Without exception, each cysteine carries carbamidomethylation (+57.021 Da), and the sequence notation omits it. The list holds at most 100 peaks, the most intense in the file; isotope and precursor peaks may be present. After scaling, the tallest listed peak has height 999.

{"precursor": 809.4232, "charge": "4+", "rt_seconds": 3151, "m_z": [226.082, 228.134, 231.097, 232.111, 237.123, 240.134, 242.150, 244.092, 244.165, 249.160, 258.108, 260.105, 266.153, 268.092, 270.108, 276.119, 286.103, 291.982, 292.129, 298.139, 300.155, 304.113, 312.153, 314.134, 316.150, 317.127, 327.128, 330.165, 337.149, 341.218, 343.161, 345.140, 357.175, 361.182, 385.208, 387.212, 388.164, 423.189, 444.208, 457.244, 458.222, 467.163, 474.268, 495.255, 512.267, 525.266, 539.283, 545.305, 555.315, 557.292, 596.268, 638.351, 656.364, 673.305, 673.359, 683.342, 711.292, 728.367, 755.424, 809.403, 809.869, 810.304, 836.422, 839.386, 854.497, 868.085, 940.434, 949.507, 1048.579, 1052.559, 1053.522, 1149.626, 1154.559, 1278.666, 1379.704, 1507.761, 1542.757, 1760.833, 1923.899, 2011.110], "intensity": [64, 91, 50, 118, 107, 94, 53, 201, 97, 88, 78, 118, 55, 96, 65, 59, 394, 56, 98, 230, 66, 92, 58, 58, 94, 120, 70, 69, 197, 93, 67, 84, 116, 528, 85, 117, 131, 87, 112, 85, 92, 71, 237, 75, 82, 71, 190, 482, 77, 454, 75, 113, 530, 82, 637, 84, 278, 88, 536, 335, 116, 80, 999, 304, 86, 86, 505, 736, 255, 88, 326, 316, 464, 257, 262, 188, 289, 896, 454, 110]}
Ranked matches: {"VTDGALVVVDTIEGVCVQTETVLYQALGER": "firm"}
Molecular formula: C140H232N36O49S
Bond coverage: 17 of 29
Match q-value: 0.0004
Protein: Elongation factor 2 (PF3D7_1451100, Q8IKW5)
Protein positions: 115-144
Residues the ladder does not order: V1-D3, G4-A5, D10-V17, G28-R30
Fragment annotation:
  361.182 y3
  474.268 y4
  545.305 y5
  673.359 y6
  836.422 y7
  949.507 y8
  1048.579 y9
  1149.626 y10
  1278.666 y11
  1379.704 y12
  1507.761 y13
  316.150 b3
  444.208 b5
  557.292 b6
  656.364 b7
  755.424 b8
  854.497 b9
  457.244 y4-NH3
  298.139 b3-H2O
  539.283 b6-H2O
  638.351 b7-H2O
  1052.559 b11-H2O
  228.134 internal VQ
  231.097 internal TE
  232.111 internal VC-CO
  242.150 internal GAL
  244.092 internal DGA
  260.105 internal VC
  292.129 internal YQ
  300.155 internal IEG
  312.153 internal DTI-H2O
  317.127 internal GVC
  330.165 internal DTI
  341.218 internal GALV
  345.140 internal TDGA
  357.175 internal DGAL
  388.164 internal CVQ
  458.222 internal VQTE

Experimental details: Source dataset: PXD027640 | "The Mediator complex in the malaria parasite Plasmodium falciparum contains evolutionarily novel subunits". The material is from Plasmodium falciparum 3D7. Conditions of this sample: strain: 3D7; genotype: PfMed31 HA-tagged; treatment: bait: PfMed31-HA. Peptides were generated by digestion with trypsin. Spectrometer: Q Exactive.